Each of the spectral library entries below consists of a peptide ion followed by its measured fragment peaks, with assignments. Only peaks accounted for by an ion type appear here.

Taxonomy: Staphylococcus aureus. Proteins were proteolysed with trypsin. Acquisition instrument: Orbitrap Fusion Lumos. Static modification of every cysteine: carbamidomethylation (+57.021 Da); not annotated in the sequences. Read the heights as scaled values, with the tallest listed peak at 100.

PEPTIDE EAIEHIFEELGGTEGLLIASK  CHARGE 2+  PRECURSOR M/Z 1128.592
1838.9254: 14% = b17
1813.9576: 15% = y17
1725.8378: 19% = b16
1707.8210: 15% = b16-18
1676.9043: 33% = y16
1612.7449: 73% = b15
1594.7385: 42% = b15-18
1563.8229: 100% = y15
1426.6772: 11% = b13
1416.7607: 24% = y14
1408.6678: 23% = b13-18
1325.6365: 11% = b12
1287.7062: 21% = y13
1268.6102: 13% = b11
1211.5940: 54% = b10
1158.6691: 24% = y12
1098.5104: 65% = b9
1045.5850: 44% = y11
969.4658: 37% = b8
840.4247: 33% = b7
822.4095: 13% = b7-18
701.4557: 22% = y7
693.3564: 71% = b6
675.3445: 13% = b6-18
665.3621: 24% = a6
580.2721: 98% = b5
562.2617: 31% = b5-18
552.2768: 38% = a5
531.3492: 30% = y5
418.2650: 29% = y4
380.1945: 14% = internal IEH
305.1811: 39% = y3
267.1076: 13% = internal EH
234.1439: 27% = y2
201.0860: 12% = b2
147.1121: 11% = y1
110.0705: 14% = imm H
Certainty: high

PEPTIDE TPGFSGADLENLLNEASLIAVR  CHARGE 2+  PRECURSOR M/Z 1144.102
2287.1936: 14% = parent
2186.1470: 24% = y21
1885.0027: 93% = y18
1866.9835: 13% = y18-18
1797.9724: 67% = y17
1740.9473: 31% = y16
1669.9136: 81% = y15
1652.8971: 8% = y15-17
1554.8879: 91% = y14
1441.8027: 96% = y13
1423.7815: 13% = y13-18
1312.7603: 100% = y12
1295.7278: 9% = y12-17
1198.7148: 49% = y11
1089.4940: 7% = b11
1085.6315: 88% = y10
972.5480: 74% = y9
858.5066: 23% = y8
733.3177: 19% = b8
729.4631: 31% = y7
658.4259: 19% = y6
600.2770: 7% = b7-18
571.3939: 7% = y5
517.2393: 9% = internal PGFSGA
458.3090: 13% = y4
403.1977: 10% = b4
389.1824: 7% = internal PGFS
375.2027: 21% = a4
345.2245: 23% = y3
302.1497: 9% = internal PGF
256.1289: 19% = b3
199.1072: 9% = b2
175.1183: 15% = y1
171.1123: 14% = a2
155.0811: 6% = internal PG
Certainty: high